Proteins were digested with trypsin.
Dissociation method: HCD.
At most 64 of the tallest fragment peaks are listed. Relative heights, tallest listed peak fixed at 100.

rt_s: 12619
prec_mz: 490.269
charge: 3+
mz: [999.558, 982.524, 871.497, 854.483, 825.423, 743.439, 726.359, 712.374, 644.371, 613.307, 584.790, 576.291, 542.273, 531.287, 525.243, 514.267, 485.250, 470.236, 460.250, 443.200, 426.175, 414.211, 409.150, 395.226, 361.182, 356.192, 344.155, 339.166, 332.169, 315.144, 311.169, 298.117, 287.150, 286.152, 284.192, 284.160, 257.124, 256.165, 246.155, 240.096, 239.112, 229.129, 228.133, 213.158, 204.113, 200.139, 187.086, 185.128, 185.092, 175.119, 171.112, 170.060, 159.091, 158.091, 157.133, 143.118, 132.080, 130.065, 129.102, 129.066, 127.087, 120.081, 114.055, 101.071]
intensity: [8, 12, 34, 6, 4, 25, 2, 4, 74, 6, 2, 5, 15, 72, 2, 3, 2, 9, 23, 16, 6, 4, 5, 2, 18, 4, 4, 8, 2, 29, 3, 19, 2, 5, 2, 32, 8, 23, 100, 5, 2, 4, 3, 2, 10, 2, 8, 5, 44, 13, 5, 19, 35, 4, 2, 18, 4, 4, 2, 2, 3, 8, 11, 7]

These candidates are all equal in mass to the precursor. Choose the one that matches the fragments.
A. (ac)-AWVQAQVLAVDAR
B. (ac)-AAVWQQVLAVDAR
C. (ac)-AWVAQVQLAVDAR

B, sequence (ac)-AAVWQQVLAVDAR. b and y ions that find a matching peak: 11 for A, 15 for B and 11 for C.

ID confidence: near certain
Interpreted peaks:
mz,ion
246.155,y2
644.371,y6
531.287,y5
185.092,b2
159.091,Imm-W
871.497,y8
284.160,b3
315.144,internal WQ
743.439,y7
460.250,y4
256.165,a3
143.118,internal AV-CO
361.182,y3
443.200,internal WQQ
542.273,internal VWQQ
175.119,y1
982.524,y9-NH3
114.055,b1
470.236,b4
999.558,y9
257.124,internal QQ
101.071,Imm-Q
171.112,internal AV
185.128,internal LA
286.152,internal VW
356.192,internal QQV
158.091,y1-NH3
229.129,y2-NH3
825.423,b7
414.211,internal VWQ
344.155,y3-NH3
228.133,internal QV
157.133,internal LA-CO
726.359,b6
485.250,internal AVWQ
200.139,internal QV-CO
287.150,internal WQ-CO
213.158,internal VL